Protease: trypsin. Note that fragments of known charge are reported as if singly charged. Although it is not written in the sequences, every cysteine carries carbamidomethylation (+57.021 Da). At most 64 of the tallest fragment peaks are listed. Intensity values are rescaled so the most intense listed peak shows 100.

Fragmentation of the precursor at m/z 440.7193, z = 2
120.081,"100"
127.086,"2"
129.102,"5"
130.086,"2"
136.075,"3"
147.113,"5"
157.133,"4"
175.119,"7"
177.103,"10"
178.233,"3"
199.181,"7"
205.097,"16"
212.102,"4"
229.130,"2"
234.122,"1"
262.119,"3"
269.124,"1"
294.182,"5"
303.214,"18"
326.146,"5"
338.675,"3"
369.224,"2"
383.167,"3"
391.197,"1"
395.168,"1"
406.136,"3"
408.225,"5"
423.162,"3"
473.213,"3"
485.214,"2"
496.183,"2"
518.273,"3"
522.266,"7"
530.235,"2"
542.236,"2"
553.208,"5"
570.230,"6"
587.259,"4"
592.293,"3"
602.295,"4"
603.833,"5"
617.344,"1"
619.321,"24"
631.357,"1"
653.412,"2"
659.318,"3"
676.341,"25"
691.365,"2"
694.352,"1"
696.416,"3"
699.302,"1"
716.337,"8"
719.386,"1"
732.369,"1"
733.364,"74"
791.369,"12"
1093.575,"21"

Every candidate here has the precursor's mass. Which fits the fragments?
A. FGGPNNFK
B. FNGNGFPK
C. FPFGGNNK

Candidate A.

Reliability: 99%
Peak annotations:
* 147.11 = y(1)
* 294.18 = y(2)
* 408.23 = y(3)
* 522.27 = y(4)
* 619.32 = y(5)
* 676.34 = y(6)
* 338.68 = y(6)++
* 733.36 = y(7)
* 205.10 = b(2)
* 262.12 = b(3)
* 473.21 = b(5)
* 587.26 = b(6)
* 129.10 = y(1)-H2O
* 130.09 = y(1)-NH3
* 391.20 = y(3)-NH3
* 602.30 = y(5)-NH3
* 659.32 = y(6)-NH3
* 716.34 = y(7)-NH3
* 570.23 = b(6)-NH3
* 177.10 = a(2)
* 234.12 = a(3)
* 212.10 = int(PN)
* 269.12 = int(GPN)
* 326.15 = int(PNN)
* 383.17 = int(GPNN)
* 120.08 = imm. F